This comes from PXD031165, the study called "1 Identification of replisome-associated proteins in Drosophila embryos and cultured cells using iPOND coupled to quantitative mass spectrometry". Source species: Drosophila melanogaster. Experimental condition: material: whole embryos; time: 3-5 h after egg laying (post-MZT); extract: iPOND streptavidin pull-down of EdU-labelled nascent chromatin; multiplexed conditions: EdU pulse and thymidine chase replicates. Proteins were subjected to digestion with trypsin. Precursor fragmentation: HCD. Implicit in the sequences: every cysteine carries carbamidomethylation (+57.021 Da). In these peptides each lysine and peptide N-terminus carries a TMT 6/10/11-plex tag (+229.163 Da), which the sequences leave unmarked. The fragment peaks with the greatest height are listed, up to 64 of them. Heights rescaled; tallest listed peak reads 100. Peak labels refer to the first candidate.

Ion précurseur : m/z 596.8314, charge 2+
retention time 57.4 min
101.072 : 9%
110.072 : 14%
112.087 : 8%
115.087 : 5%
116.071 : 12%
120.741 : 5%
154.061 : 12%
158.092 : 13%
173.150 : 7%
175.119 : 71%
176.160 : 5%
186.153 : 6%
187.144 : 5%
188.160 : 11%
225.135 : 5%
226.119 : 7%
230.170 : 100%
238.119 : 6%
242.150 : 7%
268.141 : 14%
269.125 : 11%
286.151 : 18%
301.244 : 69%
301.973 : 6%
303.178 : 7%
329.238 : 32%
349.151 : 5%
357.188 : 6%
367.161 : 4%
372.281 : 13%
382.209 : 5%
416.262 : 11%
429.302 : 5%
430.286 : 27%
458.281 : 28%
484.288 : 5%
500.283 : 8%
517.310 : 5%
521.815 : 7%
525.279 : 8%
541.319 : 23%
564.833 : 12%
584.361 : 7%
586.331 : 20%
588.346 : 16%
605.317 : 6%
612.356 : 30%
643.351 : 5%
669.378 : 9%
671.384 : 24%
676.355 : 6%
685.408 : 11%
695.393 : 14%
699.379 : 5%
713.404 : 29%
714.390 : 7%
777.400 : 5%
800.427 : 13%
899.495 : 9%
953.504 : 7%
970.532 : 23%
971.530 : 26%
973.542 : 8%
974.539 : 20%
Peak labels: 101.072 -> immonium Q, 112.087 -> immonium R-NH3, 158.092 -> y1-NH3, 175.119 -> y1, 230.170 -> cleaved tag, 286.151 -> y2-NH3, 301.244 -> a1, 303.178 -> y2, 329.238 -> b1, 416.262 -> y3, 430.286 -> a2, 458.281 -> b2, 500.283 -> y4-NH3, 517.310 -> y4, 541.319 -> b3-CH4SO, 564.833 -> precursor-CH4SO²⁺, 588.346 -> y5, 605.317 -> b3, 612.356 -> b4-CH4SO, 671.384 -> y6-CH4SO, 676.355 -> b4, 713.404 -> b5-CH4SO, 777.400 -> b5, 800.427 -> y7-CH4SO
ID: VEM[Oxidation]ATLQR, probability 0.99
PTMs: oxidation on M3
Formula: C47[13C]4H90N13[15N]O16S
Calculated mass: 1191.6484 Da
Precursor error: -0.2 ppm
Matched intensity: 61%
Source protein: Proteasome subunit alpha type-4 (Prosalpha3, P18053)
Protein's organism: Drosophila melanogaster
Measured neutral mass: 1191.648 Da
Residues whose order the peaks leave open: none